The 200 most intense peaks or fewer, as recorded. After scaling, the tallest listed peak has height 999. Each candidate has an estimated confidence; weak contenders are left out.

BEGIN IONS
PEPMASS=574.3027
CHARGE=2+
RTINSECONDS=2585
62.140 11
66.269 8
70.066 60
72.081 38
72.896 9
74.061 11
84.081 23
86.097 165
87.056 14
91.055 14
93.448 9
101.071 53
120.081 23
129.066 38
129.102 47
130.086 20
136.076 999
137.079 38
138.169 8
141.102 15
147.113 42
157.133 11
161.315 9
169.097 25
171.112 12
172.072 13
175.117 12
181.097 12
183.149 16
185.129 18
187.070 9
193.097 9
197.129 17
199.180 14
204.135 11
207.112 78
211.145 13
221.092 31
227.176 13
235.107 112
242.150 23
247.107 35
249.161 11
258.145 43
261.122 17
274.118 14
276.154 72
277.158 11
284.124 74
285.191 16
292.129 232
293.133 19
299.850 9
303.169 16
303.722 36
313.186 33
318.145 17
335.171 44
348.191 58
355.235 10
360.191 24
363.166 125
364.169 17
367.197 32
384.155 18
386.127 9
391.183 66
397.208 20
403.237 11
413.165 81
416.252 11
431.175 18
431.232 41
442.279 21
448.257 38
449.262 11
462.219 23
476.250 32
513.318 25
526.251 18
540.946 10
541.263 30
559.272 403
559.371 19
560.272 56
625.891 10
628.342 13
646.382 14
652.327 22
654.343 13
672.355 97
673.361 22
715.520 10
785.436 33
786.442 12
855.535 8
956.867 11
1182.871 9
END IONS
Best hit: GAYALLPADEK (99%)
Calculated mass: 1146.5921 Da
Precursor error: -1.1 ppm
Share of listed intensity explained: 80%
Source protein: Spermidine/putrescine-binding periplasmic protein (PotD) (R53137_KAKDMLNK_01215, A0ABM9MYK9)
Assigned peaks:
147.113 → y1
276.154 → y2
391.183 → y3
462.219 → y4
559.272 → y5
672.355 → y6
785.436 → y7
129.066 → b2
292.129 → b3
363.166 → b4
476.250 → b5
129.102 → y1-H2O
130.086 → y1-NH3
258.145 → y2-H2O
541.263 → y5-H2O
654.343 → y6-H2O
274.118 → b3-H2O
101.071 → a2
335.171 → a4
448.257 → a5
141.102 → internal-PA-CO
157.133 → internal-AL-CO
169.097 → internal-PA
183.149 → internal-LP-CO
185.129 → internal-AL
187.070 → internal-AD
199.180 → internal-LL-CO
207.112 → internal-AY-CO
211.145 → internal-LP
227.176 → internal-LL
235.107 → internal-AY
284.124 → internal-PAD
348.191 → internal-YAL
397.208 → internal-LPAD
413.165 → internal-PADE
70.066 → imm. P
84.081 → imm. K-NH3
86.097 → imm. L/I
136.076 → imm. Y
137.079 → imm. Y M+1
277.158 → y2 M+1
293.133 → b3 M+1
364.169 → b4 M+1
449.262 → a5 M+1
560.272 → y5 M+1
673.361 → y6 M+1
786.442 → y7 M+1

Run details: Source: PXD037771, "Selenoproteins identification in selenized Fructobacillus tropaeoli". The sample was prepared from Fructobacillus tropaeoli. Recorded for this sample: strain: CRL 2034; material: cell-free extract; medium: MRSf; time: 24 h growth; extract: size-exclusion chromatography selenium peak fraction, trypsin digest. Proteins were cut into peptides with trypsin. Mass spectrometer Q Exactive HF, fragmentation HCD.